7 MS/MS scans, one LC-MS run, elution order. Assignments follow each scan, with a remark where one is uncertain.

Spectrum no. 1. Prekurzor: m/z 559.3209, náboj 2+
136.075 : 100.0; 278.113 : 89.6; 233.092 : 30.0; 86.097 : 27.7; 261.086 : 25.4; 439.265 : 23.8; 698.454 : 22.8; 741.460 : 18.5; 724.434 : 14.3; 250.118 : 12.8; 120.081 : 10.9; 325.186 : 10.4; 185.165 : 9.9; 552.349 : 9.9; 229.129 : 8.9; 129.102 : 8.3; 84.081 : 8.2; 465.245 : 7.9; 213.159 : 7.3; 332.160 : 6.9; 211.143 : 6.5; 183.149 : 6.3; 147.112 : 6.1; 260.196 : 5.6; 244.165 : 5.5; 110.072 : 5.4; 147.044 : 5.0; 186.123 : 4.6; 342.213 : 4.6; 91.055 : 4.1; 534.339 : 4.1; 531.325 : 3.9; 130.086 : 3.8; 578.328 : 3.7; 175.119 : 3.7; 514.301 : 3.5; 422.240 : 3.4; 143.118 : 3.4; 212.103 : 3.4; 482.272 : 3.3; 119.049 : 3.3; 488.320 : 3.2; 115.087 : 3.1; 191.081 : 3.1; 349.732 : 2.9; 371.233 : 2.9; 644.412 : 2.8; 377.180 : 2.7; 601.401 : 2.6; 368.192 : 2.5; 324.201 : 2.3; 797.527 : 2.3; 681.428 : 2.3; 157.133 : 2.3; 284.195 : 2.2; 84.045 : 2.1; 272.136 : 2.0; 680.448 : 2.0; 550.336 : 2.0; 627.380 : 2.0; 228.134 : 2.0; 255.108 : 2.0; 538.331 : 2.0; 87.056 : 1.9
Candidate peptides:
* YNVPLN[Deamidated]RLK (confident)
Elemental formula: C51H84N14O14; Calculated monoisotopic mass: 1116.6291 Da; Share of listed intensity explained: 59%; Organism: Homo sapiens; Measured neutral mass: 1116.627 Da
Ions assigned:
136.075,immonium Y
278.113,b(2)
86.097,immonium L/I
261.086,b(2)-NH3
741.460,y(6)
724.434,y(6)-NH3
250.118,a(2)
129.102,y(1)-H2O
84.081,immonium K-NH3
211.143,internal PL
183.149,internal PL-CO
147.112,y(1)
260.196,y(2)
531.325,y(4)
130.086,y(1)-NH3
514.301,y(4)-NH3
482.272,internal PLN[Deamidated]R
371.233,y(6)++
644.412,y(5)
377.180,b(3)
272.136,internal N[Deamidated]R
627.380,y(5)-NH3
87.056,immonium N

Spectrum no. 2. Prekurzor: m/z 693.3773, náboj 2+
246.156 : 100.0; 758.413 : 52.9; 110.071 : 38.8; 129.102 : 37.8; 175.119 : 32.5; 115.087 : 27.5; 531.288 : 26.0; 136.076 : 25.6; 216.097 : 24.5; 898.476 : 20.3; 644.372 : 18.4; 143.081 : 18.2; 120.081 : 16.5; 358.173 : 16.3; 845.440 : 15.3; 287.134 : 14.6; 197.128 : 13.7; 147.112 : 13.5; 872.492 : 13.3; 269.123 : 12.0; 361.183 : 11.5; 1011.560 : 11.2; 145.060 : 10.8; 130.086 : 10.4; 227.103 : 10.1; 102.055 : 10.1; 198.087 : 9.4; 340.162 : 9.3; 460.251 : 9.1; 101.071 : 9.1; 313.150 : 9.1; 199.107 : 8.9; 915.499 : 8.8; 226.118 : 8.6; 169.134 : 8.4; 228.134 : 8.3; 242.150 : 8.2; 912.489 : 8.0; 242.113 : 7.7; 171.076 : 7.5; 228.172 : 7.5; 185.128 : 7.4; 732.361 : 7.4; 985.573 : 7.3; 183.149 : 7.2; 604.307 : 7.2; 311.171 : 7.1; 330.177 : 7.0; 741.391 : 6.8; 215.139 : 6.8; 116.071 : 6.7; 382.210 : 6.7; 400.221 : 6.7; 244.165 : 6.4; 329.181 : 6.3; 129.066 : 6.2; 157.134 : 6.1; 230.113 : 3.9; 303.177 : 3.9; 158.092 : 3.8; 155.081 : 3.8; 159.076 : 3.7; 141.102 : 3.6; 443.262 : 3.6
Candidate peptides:
* AASGALR[Deamidated]NLAVDAR (confident)
Elemental formula: C57H100N20O20; Calculated monoisotopic mass: 1384.7423 Da; Share of listed intensity explained: 59%; Organism: Homo sapiens; Measured neutral mass: 1384.740 Da
Ions assigned:
246.156,y(2)
758.413,y(7)
175.119,y(1)
115.087,a(2)
531.288,y(5)
216.097,internal ASG
898.476,y(8)-NH3
644.372,y(6)
143.081,b(2)
358.173,b(5)
287.134,b(4)
269.123,b(4)-H2O
361.183,y(3)
1011.560,y(9)-NH3
145.060,internal SG
198.087,internal ASG-H2O
340.162,b(5)-H2O
460.251,y(4)
101.071,internal GA-CO
915.499,y(8)
228.134,internal NL
242.150,internal GAL
185.128,internal AL
330.177,a(5)
741.391,y(7)-NH3
329.181,internal SGAL
129.066,internal GA
157.134,internal AL-CO
230.113,b(3)
158.092,y(1)-NH3
159.076,internal AS

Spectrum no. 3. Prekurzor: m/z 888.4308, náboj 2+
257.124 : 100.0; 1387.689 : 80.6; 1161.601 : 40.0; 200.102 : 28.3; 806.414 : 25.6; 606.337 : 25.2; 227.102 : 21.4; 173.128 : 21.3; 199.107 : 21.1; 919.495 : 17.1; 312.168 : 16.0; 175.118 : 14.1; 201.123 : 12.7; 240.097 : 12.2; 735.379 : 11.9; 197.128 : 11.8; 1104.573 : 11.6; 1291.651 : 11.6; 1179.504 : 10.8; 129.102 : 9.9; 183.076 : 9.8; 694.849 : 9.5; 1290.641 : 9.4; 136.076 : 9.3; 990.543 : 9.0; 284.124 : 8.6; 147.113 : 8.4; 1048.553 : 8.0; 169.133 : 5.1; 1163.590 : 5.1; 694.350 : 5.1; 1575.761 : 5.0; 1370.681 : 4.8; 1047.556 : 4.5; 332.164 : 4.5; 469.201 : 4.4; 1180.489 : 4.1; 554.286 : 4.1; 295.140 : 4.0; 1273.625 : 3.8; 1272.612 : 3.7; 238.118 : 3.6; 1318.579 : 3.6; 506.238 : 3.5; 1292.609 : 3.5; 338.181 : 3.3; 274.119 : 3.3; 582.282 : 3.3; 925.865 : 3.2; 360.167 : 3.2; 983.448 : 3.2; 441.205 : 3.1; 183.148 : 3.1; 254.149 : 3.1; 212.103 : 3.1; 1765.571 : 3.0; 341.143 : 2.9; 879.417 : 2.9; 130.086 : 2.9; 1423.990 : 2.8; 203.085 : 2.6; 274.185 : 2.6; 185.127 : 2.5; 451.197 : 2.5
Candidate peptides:
* AQGMPEGGGALAEGFQVR at M+1 (fairly confident)
Elemental formula: C75H119N23O25S; Calculated monoisotopic mass: 1773.8468 Da; Share of listed intensity explained: 73%; Organism: Homo sapiens; Measured neutral mass: 1774.847 Da (M+1 peak)
Ions assigned:
257.124,b(3)
1387.689,y(14)
1161.601,y(12)
200.102,b(2)
806.414,y(7)
606.337,y(5)
227.102,internal PE
199.107,internal PE-CO
919.495,y(8)
175.118,y(1)
240.097,b(3)-NH3
735.379,y(6)
1104.573,y(11)
1291.651,y(13) 13C
183.076,b(2)-NH3
694.849,y(14)++ 13C
1290.641,y(13)
990.543,y(9)
284.124,internal PEG
1048.553,y(10) 13C
694.350,y(14)++
1575.761,y(16)
1370.681,y(14)-NH3
1047.556,y(10)
469.201,internal PEGGGA
1273.625,y(13)-NH3
1272.612,y(13)-H2O
341.143,internal PEGG
879.417,precursor-NH3++
274.185,y(2)
185.127,internal AL

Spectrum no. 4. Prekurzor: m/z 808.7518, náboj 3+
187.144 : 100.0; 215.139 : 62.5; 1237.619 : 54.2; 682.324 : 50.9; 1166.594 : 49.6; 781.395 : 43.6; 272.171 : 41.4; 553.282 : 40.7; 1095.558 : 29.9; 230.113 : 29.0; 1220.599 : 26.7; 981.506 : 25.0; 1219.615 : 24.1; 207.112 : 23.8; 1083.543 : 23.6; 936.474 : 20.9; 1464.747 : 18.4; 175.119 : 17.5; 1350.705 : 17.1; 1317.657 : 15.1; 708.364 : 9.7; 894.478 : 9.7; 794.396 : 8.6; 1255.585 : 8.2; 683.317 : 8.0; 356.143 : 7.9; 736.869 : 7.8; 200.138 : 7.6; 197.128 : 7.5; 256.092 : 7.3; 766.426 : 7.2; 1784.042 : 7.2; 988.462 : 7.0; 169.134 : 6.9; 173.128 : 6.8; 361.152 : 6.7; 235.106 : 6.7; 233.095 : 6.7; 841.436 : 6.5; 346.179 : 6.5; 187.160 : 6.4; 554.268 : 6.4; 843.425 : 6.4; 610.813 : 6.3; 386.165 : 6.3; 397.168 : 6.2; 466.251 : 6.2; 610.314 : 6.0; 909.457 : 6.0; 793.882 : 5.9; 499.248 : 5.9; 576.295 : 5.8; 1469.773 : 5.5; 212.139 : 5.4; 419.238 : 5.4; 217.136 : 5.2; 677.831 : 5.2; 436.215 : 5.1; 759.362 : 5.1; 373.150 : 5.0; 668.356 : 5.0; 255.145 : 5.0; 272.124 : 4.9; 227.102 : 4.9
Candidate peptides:
* TLMTQIDGVNLAANSLVESGHPR at M+1 (fairly confident)
Elemental formula: C102H171N31O35S; Calculated monoisotopic mass: 2422.2275 Da; Share of listed intensity explained: 70%; Organism: Homo sapiens; Measured neutral mass: 2423.234 Da (M+1 peak)
Ions assigned:
187.144,a(2)
215.139,b(2)
1237.619,y(12)
682.324,y(6)
1166.594,y(11)
781.395,y(7)
272.171,y(2)
553.282,y(5)
1095.558,y(10)
230.113,internal TQ
1220.599,y(12)-NH3
981.506,y(9)
1219.615,y(12)-H2O
1464.747,y(14)
175.119,y(1)
1350.705,y(13)
894.478,y(8)
197.128,b(2)-H2O
361.152,internal MTQ
233.095,internal MT
346.179,b(3)
610.813,y(12)-NH3++
386.165,internal DGVN
466.251,y(4)
610.314,y(12)-H2O++
255.145,y(2)-NH3
272.124,internal DGV

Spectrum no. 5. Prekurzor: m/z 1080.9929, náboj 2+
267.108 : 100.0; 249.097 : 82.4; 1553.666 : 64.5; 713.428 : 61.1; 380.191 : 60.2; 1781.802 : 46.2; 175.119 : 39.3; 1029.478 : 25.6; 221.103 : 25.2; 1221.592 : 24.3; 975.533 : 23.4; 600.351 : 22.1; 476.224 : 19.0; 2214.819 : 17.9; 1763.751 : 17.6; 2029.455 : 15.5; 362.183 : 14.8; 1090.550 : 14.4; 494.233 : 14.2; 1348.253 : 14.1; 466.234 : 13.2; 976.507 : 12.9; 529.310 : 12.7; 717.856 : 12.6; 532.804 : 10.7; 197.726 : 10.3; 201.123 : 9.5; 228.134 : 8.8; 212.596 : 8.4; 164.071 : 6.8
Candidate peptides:
* EHINLGC[Carbamidomethyl]DMDFDIAGPSIR at M+1 (fairly confident)
Elemental formula: C91H142N26O31S2; Calculated monoisotopic mass: 2158.9776 Da; Share of listed intensity explained: 73%; Organism: Homo sapiens; Measured neutral mass: 2159.971 Da (M+1 peak)
Ions assigned:
267.108,b(2)
249.097,b(2)-H2O
1553.666,y(14)
713.428,y(7)
380.191,b(3)
175.119,y(1)
1221.592,y(11)
975.533,y(9)
600.351,y(6)
476.224,b(4)-H2O
1763.751,y(16)-NH3
362.183,b(3)-H2O
1090.550,y(10)
494.233,b(4)
529.310,y(5)
201.123,internal SI
228.134,internal IN

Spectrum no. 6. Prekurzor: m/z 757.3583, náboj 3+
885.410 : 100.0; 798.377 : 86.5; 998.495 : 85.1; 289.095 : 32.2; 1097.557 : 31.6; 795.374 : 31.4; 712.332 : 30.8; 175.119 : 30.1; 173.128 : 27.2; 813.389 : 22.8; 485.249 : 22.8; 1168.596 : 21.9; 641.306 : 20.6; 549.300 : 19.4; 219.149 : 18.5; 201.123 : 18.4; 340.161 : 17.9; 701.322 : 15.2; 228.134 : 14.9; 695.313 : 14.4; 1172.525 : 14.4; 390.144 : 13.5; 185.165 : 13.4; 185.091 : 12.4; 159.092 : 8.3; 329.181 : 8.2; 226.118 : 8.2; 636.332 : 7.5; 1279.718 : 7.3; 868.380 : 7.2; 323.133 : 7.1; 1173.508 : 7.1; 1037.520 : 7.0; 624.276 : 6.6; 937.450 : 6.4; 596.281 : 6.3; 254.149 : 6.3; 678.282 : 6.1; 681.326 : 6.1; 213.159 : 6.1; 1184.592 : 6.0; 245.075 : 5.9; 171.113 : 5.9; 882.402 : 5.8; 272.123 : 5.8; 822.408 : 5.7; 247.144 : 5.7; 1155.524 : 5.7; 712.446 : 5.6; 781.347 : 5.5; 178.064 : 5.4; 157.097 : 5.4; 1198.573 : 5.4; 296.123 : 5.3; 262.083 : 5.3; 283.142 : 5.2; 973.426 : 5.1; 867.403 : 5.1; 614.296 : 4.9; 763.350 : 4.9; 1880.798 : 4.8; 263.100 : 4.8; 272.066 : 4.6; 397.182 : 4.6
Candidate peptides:
* NPQGPFATC[Carbamidomethyl]QAVLSPSEYFR at M+1 (tentative)
* NPQGPFATC[Carbamidomethyl]Q[Deamidated]AVLSPSEYFR (tentative)
Organism: Homo sapiens; Measured neutral mass: 2269.053 Da (M+1 peak)
Ions assigned under the best match:
885.410,y(7)
798.377,y(6)
998.495,y(8)
289.095,internal C[Carbamidomethyl]Q
1097.557,y(9)
795.374,b(8)-H2O
712.332,b(7)
175.119,y(1)
173.128,internal LS-CO
813.389,b(8)
485.249,y(3)
1168.596,y(10)
641.306,b(6)
201.123,internal LS
340.161,b(3)
701.322,y(5)
695.313,b(7)-NH3
1172.525,b(11)
390.144,internal TC[Carbamidomethyl]Q
185.165,internal VL-CO
185.091,internal SP
226.118,internal PQ
868.380,y(7)-NH3
323.133,b(3)-NH3
624.276,b(6)-NH3
596.281,y(4)-H2O
213.159,internal VL
171.113,internal AV
272.123,internal SPS
781.347,y(6)-NH3
157.097,internal SP-CO
262.083,internal TC[Carbamidomethyl]
973.426,b(9)
867.403,y(7)-H2O
614.296,y(4)
397.182,b(4)

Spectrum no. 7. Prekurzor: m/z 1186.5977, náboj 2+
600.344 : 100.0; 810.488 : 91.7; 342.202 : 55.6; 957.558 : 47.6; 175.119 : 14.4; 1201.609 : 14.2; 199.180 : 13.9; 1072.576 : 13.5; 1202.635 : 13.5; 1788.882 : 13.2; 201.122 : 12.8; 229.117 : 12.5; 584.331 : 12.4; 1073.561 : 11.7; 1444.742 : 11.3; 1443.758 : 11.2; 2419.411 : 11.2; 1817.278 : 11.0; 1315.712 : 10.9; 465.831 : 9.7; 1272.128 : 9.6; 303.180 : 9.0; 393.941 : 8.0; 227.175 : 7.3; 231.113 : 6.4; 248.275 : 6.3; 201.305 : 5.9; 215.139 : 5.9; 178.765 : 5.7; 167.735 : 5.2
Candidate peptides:
* LLDIESQ[Deamidated]EELEDFPLPTVQR (confident)
Elemental formula: C105H166N24O38; Calculated monoisotopic mass: 2371.1795 Da; Share of listed intensity explained: 76%; Organism: Homo sapiens; Measured neutral mass: 2371.181 Da
Ions assigned:
600.344,y(5)
810.488,y(7)
342.202,b(3)
957.558,y(8)
175.119,y(1)
1201.609,y(10)
199.180,a(2)
1072.576,y(9)
1788.882,y(15)
201.122,internal TV
229.117,internal LD
584.331,b(5)
1443.758,y(12)
303.180,y(2)
227.175,b(2)

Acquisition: The analysed material came from Homo sapiens. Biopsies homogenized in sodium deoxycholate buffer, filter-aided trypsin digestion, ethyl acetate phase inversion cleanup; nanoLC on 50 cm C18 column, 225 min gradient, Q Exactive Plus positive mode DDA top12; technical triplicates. The sample: material: colon mucosa biopsy; clinical group: rheumatoid arthritis, gastrointestinal healthy; method: label-free LC-MS/MS, Q Exactive Plus, positive DDA. Proteins were cut into peptides with trypsin. Fragmentation by HCD.